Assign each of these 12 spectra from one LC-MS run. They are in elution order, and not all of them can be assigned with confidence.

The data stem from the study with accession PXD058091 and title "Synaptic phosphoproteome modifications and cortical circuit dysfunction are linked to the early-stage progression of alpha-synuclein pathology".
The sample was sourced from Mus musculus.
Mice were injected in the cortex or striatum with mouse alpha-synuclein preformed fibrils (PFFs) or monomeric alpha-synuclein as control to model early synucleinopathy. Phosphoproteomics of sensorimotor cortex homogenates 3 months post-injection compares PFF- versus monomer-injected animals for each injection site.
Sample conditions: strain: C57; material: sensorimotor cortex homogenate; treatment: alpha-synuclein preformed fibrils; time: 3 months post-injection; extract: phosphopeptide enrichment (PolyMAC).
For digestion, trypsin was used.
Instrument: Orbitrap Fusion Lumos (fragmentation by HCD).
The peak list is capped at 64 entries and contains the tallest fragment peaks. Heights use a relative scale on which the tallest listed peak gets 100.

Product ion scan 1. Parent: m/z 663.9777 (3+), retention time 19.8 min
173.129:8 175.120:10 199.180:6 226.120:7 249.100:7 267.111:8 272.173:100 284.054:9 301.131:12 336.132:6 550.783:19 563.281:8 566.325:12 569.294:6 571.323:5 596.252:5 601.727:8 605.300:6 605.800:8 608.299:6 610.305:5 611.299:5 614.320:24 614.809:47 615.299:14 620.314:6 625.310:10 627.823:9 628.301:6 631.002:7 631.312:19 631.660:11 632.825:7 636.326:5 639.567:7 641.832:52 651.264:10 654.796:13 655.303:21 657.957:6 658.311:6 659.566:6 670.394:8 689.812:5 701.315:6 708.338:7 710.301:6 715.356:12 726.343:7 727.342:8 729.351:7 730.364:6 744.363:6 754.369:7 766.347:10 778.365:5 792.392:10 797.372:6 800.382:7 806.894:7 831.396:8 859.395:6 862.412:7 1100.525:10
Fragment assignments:
- y1, 175.120
- y2, 272.173
- y5, 571.323
- y6, 670.394
- b2, 267.111
- b13(2+), 766.347
- b2-18, 249.100
- b3-98, 336.132
- b10-18(2+), 601.727
- b11-18(2+), 651.264
- internal PSESEK, 658.311
Candidate: EHS[Phospho]PSESEKEVVIADPR isolated at M+1 - tentative; else EHSPSES[Phospho]EKEVVIADPR isolated at M+1 - speculative
Too few site-determining ions to place the modification firmly.

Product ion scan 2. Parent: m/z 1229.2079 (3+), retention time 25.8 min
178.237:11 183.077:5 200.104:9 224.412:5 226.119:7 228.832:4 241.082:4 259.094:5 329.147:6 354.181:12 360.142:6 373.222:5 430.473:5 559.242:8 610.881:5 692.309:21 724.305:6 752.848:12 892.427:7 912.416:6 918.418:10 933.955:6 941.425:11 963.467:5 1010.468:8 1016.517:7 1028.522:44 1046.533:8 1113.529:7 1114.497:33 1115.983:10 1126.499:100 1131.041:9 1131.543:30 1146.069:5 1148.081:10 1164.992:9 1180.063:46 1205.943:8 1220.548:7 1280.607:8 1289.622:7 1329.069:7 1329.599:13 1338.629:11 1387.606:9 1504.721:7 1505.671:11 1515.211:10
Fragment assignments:
- y6, 692.309
- y8, 918.418
- y14(2+), 752.848
- y17(2+), 941.425
- b2, 200.104
- b3, 329.147
- b5, 559.242
- b8, 912.416
- b12, 1280.607
- y17-98(2+), 892.427
- y25-18(2+), 1329.599
- b2-17, 183.077
- b15-17, 1504.721
Candidate: AQEETPQQPEAAAAVTT[Phospho]PVT[Phospho]PAGHSHPETNSNEK isolated at M+1 - tentative; else AQEETPQQPEAAAAVT[Phospho]TPVT[Phospho]PAGHSHPETNSNEK isolated at M+1 - speculative; else AQEETPQQPEAAAAVTT[Phospho]PVTPAGHS[Phospho]HPETNSNEK isolated at M+1 - speculative
Too few site-determining ions to place the modification firmly.

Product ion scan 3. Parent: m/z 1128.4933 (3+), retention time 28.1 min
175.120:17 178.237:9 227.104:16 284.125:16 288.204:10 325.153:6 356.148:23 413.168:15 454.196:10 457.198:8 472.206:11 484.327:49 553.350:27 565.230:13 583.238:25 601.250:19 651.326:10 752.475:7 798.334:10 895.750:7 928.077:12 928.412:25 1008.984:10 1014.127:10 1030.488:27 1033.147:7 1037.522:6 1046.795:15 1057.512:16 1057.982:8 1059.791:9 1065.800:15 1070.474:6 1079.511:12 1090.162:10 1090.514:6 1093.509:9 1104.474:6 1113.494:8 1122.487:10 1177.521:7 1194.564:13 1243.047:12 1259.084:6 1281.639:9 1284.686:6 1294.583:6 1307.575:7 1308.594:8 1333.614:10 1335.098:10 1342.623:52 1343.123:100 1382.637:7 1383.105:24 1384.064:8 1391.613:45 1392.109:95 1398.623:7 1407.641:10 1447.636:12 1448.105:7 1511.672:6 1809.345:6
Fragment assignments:
- y1, 175.120
- y2, 288.204
- y4, 484.327
- y5, 651.326
- y19(2+), 1122.487
- y24(2+), 1392.109
- y28(3+), 1065.800
- b5, 472.206
- b6, 601.250
- y5-98, 553.350
- y7-98, 752.475
- y12-98, 1284.686
- y18-98(2+), 1008.984
- y20-18(2+), 1177.521
- y23-98(2+), 1294.583
- y24-98(2+), 1343.123
- y24-18(2+), 1383.105
- y25-98(2+), 1407.641
- y25-17(2+), 1448.105
- b4-18, 325.153
- b5-18, 454.196
- b6-18, 583.238
- internal PE, 227.104
- internal GPE, 284.125
- internal PEE, 356.148
- internal GPEE, 413.168
Candidate: TSGPEEPAENQEETEN[Deamidated]EETSTNEAKS[Phospho]PVLR - fair; else TSGPEEPAENQEETENEETSTNEAKS[Phospho]PVLR isolated at M+1 - speculative
The extra dalton could be deamidation or an isotope peak.

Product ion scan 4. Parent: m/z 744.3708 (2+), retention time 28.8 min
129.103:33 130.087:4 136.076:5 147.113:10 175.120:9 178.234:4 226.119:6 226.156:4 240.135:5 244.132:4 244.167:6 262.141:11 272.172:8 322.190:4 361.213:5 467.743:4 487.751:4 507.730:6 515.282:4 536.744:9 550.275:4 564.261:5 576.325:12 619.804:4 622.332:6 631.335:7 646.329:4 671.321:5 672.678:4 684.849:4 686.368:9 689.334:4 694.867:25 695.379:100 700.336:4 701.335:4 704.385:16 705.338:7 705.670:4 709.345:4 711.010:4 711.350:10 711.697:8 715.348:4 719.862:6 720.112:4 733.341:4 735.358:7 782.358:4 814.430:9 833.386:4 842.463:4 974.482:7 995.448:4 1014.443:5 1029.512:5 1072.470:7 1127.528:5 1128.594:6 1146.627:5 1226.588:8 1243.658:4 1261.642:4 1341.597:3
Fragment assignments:
- y1, 147.113
- y2, 262.141
- y3, 361.213
- y7, 814.430
- b9, 1014.443
- b9(2+), 507.730
- b10, 1127.528
- b10(2+), 564.261
- b11, 1226.588
- b12, 1341.597
- b12(2+), 671.321
- y1-18, 129.103
- y1-17, 130.087
- y2-18, 244.132
- b6-98, 576.325
- b10-98(2+), 515.282
- b11-98, 1128.594
- b12-98, 1243.658
- b12-98(2+), 622.332
- p-98(2+), 695.379
- p-18(2+), 735.358
Candidate: PGPRVS[Phospho]PENLVDK - fair

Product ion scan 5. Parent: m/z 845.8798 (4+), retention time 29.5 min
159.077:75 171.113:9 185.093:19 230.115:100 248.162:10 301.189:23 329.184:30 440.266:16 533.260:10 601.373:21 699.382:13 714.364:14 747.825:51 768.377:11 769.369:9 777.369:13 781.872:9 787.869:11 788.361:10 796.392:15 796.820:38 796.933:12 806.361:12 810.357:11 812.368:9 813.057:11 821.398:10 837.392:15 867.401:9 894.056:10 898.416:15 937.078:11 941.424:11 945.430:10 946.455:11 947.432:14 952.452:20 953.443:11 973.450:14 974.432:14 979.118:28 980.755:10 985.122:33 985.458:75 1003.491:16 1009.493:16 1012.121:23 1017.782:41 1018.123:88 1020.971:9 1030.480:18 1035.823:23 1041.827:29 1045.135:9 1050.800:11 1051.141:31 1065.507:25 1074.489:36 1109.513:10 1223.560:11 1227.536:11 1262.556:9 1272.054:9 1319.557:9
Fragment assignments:
- y2, 248.162
- y5, 601.373
- y5(2+), 301.189
- y6, 768.377
- y9, 1065.507
- y9(2+), 533.260
- y11, 1319.557
- y22(2+), 1272.054
- y23(3+), 894.056
- y24(3+), 937.078
- y26(3+), 1017.782
- y27(3+), 1050.800
- b2, 159.077
- b3, 230.115
- b4, 329.184
- b18(2+), 974.432
- b20(2+), 1074.489
- y21-18(2+), 1227.536
- b12-18, 1262.556
- b15-18(2+), 781.872
- y26(3+) isotope, 1018.123
- y27(3+) isotope, 1051.141
Candidate: SAAVLEEHAQEDTAQETHLSS[Phospho]PAES[Phospho]PQKTK isolated at M+1 - fair; else SAAVLEEHAQEDTAQETHLS[Phospho]SPAES[Phospho]PQKTK isolated at M+1 - speculative
Too few site-determining ions to place the modification firmly.

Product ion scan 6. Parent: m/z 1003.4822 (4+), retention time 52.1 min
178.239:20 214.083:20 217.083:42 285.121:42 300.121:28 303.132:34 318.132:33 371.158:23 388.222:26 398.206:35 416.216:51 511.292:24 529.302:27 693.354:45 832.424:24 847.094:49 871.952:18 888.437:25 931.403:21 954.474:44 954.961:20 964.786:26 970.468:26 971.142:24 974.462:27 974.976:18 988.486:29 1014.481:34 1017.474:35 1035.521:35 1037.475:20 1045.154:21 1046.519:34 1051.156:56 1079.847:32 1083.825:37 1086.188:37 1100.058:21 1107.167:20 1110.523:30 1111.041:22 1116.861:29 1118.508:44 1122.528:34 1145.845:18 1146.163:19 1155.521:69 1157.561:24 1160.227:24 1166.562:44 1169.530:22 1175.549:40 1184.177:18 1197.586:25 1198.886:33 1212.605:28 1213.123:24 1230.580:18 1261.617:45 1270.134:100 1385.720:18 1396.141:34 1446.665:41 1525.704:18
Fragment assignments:
- y16(2+), 871.952
- y19(2+), 1035.521
- y20(2+), 1100.058
- y21(2+), 1157.561
- y23(2+), 1270.134
- y23(3+), 847.094
- y30(3+), 1118.508
- y32(3+), 1198.886
- b4, 303.132
- b5, 416.216
- b6, 529.302
- y22-18(2+), 1212.605
- y23-17(2+), 1261.617
- b3-18, 214.083
- b4-18, 285.121
- b5-18, 398.206
- b6-18, 511.292
- a5, 388.222
- internal STE-18, 300.121
- internal STE, 318.132
Candidate: SGSALLQSQS[Phospho]STEDPKDEPTELKQDSEDLATHSSALK isolated at M+1 - speculative; else SGSALLQS[Phospho]QSSTEDPKDEPTELKQDSEDLATHSSALK isolated at M+1 - speculative; else SGSALLQSQSST[Phospho]EDPKDEPTELKQDSEDLATHSSALK isolated at M+1 - speculative; else SGSALLQSQSS[Phospho]TEDPKDEPTELKQDSEDLATHSSALK isolated at M+1 - speculative
Too few site-determining ions to place the modification firmly.

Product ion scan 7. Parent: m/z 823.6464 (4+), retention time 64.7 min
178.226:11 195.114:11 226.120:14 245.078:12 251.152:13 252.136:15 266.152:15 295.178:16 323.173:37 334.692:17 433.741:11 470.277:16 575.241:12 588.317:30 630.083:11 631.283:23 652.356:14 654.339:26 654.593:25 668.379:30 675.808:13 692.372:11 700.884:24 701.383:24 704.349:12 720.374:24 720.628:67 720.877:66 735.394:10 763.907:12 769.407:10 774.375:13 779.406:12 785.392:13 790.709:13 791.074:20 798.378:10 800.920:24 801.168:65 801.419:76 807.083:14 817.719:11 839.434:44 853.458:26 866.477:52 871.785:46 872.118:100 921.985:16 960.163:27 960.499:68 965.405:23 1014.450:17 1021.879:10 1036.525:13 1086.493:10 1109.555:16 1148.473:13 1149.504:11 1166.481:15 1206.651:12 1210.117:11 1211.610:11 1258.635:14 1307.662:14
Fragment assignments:
- y4, 470.277
- y6, 668.379
- y6(2+), 334.692
- y8, 866.477
- y8(2+), 433.741
- y12, 1206.651
- y13(2+), 652.356
- y14(2+), 700.884
- b6, 575.241
- b10, 965.405
- b13, 1166.481
- y14-17(2+), 692.372
- y15-98(2+), 735.394
- y16-98(2+), 763.907
- b13-18, 1148.473
- y14(2+) isotope, 701.383
Candidate: SPGAFDM[Oxidation]SGVGGSLAESVGS[Phospho]PPPAATPTPTPPTR isolated at M+2 - good
Elemental formula: C138H218N37O52PS; Matched intensity: 20%

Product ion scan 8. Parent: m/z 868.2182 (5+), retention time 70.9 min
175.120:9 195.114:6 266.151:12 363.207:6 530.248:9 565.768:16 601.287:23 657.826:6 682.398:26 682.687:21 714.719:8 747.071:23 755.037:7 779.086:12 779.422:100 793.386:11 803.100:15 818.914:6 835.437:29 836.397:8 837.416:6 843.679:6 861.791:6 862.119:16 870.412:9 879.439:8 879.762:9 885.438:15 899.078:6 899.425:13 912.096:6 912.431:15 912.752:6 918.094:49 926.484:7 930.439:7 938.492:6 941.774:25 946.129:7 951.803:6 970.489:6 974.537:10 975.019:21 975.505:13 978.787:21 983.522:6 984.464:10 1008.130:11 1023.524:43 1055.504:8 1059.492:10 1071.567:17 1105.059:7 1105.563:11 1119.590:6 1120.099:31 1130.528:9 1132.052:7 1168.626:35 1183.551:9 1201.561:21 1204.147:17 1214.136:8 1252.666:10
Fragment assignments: none
Candidate: unidentified

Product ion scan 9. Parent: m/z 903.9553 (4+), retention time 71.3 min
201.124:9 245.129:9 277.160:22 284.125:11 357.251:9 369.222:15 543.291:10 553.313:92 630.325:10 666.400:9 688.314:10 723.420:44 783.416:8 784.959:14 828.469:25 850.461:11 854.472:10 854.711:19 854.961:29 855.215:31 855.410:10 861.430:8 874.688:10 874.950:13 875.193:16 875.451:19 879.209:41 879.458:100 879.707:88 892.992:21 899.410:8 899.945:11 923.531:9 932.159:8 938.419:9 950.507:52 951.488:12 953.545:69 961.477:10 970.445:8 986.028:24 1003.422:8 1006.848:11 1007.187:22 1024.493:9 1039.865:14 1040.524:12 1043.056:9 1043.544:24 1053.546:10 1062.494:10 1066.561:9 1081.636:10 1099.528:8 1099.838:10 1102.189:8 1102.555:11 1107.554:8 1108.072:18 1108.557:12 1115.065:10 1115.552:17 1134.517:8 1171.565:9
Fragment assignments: none
Candidate: unknown

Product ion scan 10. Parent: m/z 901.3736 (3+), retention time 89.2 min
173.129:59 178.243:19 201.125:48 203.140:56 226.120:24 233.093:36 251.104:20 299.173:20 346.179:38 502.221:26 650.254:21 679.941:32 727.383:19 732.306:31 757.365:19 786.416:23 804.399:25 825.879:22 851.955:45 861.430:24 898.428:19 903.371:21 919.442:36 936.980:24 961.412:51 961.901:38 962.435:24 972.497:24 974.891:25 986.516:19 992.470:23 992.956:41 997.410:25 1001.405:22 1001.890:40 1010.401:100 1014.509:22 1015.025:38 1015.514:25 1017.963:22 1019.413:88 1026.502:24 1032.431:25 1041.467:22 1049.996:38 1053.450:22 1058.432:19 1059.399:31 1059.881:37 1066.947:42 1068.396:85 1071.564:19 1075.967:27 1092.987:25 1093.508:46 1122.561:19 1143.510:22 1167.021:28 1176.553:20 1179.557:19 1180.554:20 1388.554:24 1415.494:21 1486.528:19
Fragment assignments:
- y2, 203.140
- b4, 502.221
- b6, 732.306
- b8, 903.371
- b9, 1032.431
- b12, 1415.494
- b13, 1486.528
- b19(2+), 1068.396
- b2-18, 226.120
- b13-98, 1388.554
- b19-98(2+), 1019.413
- b19-18(2+), 1059.399
- b19-17(2+), 1059.881
- b20-98(2+), 1075.967
- internal NAI, 299.173
Candidate: DKEETEGNES[Phospho]SEATS[Phospho]PVNAIYSLA isolated at M+1 - tentative; else DKEETEGNESS[Phospho]EATS[Phospho]PVNAIYSLA isolated at M+1 - speculative
Too few site-determining ions to place the modification firmly.

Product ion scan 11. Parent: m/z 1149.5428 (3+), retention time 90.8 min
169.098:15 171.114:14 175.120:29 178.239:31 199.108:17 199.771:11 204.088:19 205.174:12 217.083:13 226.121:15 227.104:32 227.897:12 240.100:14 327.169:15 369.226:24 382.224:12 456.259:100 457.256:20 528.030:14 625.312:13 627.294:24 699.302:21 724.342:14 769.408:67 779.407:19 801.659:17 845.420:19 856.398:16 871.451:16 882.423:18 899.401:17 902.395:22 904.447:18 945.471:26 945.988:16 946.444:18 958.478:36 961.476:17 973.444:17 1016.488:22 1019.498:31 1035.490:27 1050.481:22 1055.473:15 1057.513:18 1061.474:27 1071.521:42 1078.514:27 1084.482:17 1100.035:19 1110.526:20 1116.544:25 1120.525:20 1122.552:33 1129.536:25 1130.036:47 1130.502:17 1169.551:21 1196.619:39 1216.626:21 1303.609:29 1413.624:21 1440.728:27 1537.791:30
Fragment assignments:
- y1, 175.120
- y4, 456.259
- y8, 871.451
- y11, 1196.619
- y13, 1440.728
- y14, 1537.791
- y14(2+), 769.408
- y18(2+), 1016.488
- y20(2+), 1129.536
- b8, 973.444
- y20-18(2+), 1120.525
- b10-18, 1169.551
- y20(2+) isotope, 1130.036
Candidate: LQC[Carbamidomethyl]DVEDIITPEPETS[Phospho]PPFPDLSSQLPPSR isolated at M+2 - tentative; else LQC[Carbamidomethyl]DVEDIITPEPET[Phospho]SPPFPDLSSQLPPSR isolated at M+2 - speculative
Too few site-determining ions to place the modification firmly.

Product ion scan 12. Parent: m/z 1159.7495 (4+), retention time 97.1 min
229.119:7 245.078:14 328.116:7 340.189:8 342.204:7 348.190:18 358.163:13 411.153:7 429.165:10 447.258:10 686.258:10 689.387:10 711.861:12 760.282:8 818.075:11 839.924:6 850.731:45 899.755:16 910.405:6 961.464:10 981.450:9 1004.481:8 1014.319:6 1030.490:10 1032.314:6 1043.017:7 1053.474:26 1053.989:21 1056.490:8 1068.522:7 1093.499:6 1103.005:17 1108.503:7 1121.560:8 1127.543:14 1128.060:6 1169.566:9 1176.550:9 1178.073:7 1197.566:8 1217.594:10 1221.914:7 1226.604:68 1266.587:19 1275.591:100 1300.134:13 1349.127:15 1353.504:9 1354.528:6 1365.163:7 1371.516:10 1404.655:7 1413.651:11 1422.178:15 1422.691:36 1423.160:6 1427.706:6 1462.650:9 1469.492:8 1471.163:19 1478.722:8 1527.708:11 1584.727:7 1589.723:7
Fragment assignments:
- y3, 348.190
- y4, 447.258
- y6, 689.387
- y9, 1068.522
- y10, 1197.566
- y12(2+), 711.861
- y13, 1589.723
- y18(2+), 1053.474
- y19(2+), 1103.005
- y20(2+), 1176.550
- y22(2+), 1275.591
- y22(3+), 850.731
- y23(2+), 1349.127
- y23(3+), 899.755
- y24(2+), 1413.651
- y25(2+), 1471.163
- y26(2+), 1527.708
- y27(3+), 1056.490
- y30(3+), 1169.566
- b12, 1469.492
- y18-98(2+), 1004.481
- y20-98(2+), 1127.543
- y21-98(2+), 1178.073
- y22-98(2+), 1226.604
- y22-18(2+), 1266.587
- y23-98(2+), 1300.134
- y24-18(2+), 1404.655
- y25-98(2+), 1422.178
- y25-17(2+), 1462.650
- y26-98(2+), 1478.722
- b3-18, 328.116
- b4-18, 429.165
- b9-98, 1032.314
- b12-98, 1371.516
- internal ID, 229.119
- internal DE, 245.078
- internal PIE, 340.189
- internal IID, 342.204
- internal IDE, 358.163
- y25-98(2+) isotope, 1422.691
Candidate: ESETFS[Phospho]DSS[Phospho]PIEIIDEFPTFVSAKDDS[Phospho]PKEYTDLEVSNK - speculative; else ESETFSDS[Phospho]S[Phospho]PIEIIDEFPTFVSAKDDS[Phospho]PKEYTDLEVSNK - speculative; else ES[Phospho]ETFS[Phospho]DSSPIEIIDEFPTFVSAKDDS[Phospho]PKEYTDLEVSNK - speculative; else ESETFS[Phospho]DS[Phospho]SPIEIIDEFPTFVSAKDDS[Phospho]PKEYTDLEVSNK - speculative
Too few site-determining ions to place the modification firmly.